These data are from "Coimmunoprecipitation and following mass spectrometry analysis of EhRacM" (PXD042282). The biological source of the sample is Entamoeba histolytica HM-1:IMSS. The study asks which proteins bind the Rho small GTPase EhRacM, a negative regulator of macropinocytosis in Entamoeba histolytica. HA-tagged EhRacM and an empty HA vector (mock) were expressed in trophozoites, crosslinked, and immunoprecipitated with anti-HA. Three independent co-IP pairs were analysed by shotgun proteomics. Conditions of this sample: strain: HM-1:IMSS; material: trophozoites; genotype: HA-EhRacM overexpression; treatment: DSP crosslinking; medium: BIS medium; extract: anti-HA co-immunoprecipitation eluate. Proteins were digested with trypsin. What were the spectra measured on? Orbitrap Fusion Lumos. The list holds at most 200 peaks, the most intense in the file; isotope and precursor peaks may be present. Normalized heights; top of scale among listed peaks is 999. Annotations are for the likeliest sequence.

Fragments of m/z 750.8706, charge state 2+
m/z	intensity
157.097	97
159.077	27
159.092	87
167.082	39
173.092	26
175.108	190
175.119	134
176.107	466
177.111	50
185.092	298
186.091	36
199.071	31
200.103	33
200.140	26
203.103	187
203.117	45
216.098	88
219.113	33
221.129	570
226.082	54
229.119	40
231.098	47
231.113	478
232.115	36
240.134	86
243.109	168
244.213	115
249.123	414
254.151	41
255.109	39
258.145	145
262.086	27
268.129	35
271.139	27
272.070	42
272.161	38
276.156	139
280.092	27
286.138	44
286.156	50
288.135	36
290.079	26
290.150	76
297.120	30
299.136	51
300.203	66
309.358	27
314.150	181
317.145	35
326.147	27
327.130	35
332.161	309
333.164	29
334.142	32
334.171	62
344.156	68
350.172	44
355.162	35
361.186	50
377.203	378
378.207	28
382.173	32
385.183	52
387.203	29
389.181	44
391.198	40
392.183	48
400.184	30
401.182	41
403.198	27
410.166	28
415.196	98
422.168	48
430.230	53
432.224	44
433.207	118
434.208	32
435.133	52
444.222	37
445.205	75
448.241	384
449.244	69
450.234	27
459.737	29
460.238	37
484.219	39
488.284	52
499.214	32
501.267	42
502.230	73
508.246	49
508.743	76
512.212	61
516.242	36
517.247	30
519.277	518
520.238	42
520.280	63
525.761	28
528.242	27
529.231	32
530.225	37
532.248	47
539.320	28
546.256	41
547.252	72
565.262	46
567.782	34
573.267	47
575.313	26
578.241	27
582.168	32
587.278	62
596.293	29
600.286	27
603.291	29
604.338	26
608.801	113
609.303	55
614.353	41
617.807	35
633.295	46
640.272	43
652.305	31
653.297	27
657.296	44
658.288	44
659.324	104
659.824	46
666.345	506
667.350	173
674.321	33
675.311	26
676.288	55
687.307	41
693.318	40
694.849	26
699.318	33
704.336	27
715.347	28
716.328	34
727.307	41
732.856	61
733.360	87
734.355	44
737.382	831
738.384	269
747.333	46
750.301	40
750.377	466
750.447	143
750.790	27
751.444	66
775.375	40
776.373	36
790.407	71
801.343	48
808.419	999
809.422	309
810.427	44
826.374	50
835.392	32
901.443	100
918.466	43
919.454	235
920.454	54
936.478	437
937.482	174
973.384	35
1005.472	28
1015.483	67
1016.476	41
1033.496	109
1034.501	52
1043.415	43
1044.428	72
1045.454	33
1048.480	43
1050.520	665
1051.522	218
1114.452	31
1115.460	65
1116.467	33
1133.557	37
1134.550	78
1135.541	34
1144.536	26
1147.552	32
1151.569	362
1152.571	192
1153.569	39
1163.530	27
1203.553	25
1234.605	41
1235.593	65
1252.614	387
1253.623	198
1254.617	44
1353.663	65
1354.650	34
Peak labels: y2 at 276.156, y3 at 377.203, y4 at 448.241, y5 at 519.277, y6 at 666.345, y7 at 737.382, y8 at 808.419, y9 at 936.478, y10 at 1050.520, y10(2+) at 525.761, y11 at 1151.569, y12 at 1252.614, y13 at 1353.663, b2 at 249.123, b3 at 350.172, b5 at 565.262, b6 at 693.318, b8 at 835.392, y2-H2O at 258.145, y4-H2O at 430.230, y5-H2O at 501.267, y8-H2O at 790.407, y9-H2O at 918.466, y9-NH3 at 919.454, y9-H2O(2+) at 459.737, y10-NH3 at 1033.496, y11-H2O at 1133.557, y11-NH3 at 1134.550, y12-H2O at 1234.605, y12-NH3 at 1235.593, y12-H2O(2+) at 617.807, b2-H2O at 231.113, b3-H2O at 332.161, b4-H2O at 433.207, b5-H2O at 547.252, b6-H2O at 675.311, b6-NH3 at 676.288, b7-NH3 at 747.333, a2 at 221.129, int AT at 173.092, int TT-CO at 175.108, int TT-H2O at 185.092, int QA at 200.103, int TT at 203.103, int TN at 216.098, int AF at 219.113, int TE at 231.098, int NQ at 243.109, int QAA at 271.139, int AAF at 290.150, int TTN-H2O at 299.136, int TTN at 317.145, int TNQ-H2O at 326.147, int TNQ at 344.156, int AAFA at 361.186, int NQAA at 385.183, int FAAT at 391.198, int TNQA at 415.196, int TTNQ at 445.205, b2-H2O isotope at 232.115, b3-H2O isotope at 333.164, y3 isotope at 378.207, b4-H2O isotope at 434.208, y4 isotope at 449.244, y5 isotope at 520.280, y6 isotope at 667.350, y7 isotope at 738.384, y8 isotope at 809.422, y8 2nd isotope at 810.427, y9-NH3 isotope at 920.454, y9 isotope at 937.482, y10-NH3 isotope at 1034.501, y10 isotope at 1051.522, y11 isotope at 1152.571, y11 2nd isotope at 1153.569, y12 isotope at 1253.623, y12 2nd isotope at 1254.617
Hits:
- FTTTNQAAFAATEK (prob. 99%)
Modified residues: none | Chemical formula: C66H101N17O23 | Monoisotopic mass: 1499.7256 Da | Error: +0.7 ppm | Backbone bonds with an ion: 12 of 13 | Taxon: Entamoeba histolytica | Precursor neutral mass: 1499.727 Da | Order taken from the database: E13-K14